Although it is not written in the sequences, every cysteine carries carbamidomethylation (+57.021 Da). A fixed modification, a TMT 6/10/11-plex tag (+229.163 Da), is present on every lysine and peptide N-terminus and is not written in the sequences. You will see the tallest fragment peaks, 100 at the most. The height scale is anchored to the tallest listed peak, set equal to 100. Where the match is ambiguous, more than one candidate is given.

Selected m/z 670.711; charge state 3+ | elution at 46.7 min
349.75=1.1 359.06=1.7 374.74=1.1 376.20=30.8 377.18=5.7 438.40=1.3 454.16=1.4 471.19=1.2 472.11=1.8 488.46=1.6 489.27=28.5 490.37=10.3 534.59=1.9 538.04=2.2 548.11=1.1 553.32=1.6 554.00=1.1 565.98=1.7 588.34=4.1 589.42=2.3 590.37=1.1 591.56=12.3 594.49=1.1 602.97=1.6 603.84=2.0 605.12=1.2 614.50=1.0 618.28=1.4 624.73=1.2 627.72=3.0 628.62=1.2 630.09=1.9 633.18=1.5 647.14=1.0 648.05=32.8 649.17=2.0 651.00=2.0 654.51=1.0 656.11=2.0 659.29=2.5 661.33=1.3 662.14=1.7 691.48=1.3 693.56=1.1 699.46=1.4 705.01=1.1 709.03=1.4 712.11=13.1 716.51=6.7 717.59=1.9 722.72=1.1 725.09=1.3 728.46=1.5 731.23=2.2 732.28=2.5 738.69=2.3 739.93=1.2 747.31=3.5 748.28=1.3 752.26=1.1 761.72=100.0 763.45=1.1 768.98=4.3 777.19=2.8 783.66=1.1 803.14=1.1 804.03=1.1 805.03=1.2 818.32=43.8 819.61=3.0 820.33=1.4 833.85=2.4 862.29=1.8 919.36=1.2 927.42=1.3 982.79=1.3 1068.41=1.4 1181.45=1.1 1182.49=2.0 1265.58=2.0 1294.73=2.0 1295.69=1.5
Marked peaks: b11++ 761.72, b12++ 818.32, b9++ 648.05, y1+ 376.20, y2+ 489.27, b10++ 712.11, b8++ 591.56, y2+ isotope 490.37, y4+ 716.51, y1+ isotope 377.18, y3+ 588.34, b9+ 1294.73, y4+ isotope 717.59, b9+ isotope 1295.69
Candidates:
* QSSDYEELIQVLK [0.99]
Monoisotopic mass: 2009.1087 Da; Protein match: CDK5 regulatory subunit-associated protein 2 (CDK5RAP2, Q96SN8); Location: 546-558

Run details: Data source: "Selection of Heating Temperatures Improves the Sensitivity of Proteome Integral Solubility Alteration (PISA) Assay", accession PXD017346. Sample species: Homo sapiens. Recorded for this sample: material: cell line lysate. Proteins were subjected to digestion with trypsin. The instrument was Orbitrap Fusion, and the fragmentation method was CID. Fragment masses are of low resolution, good to about 0.5 m/z.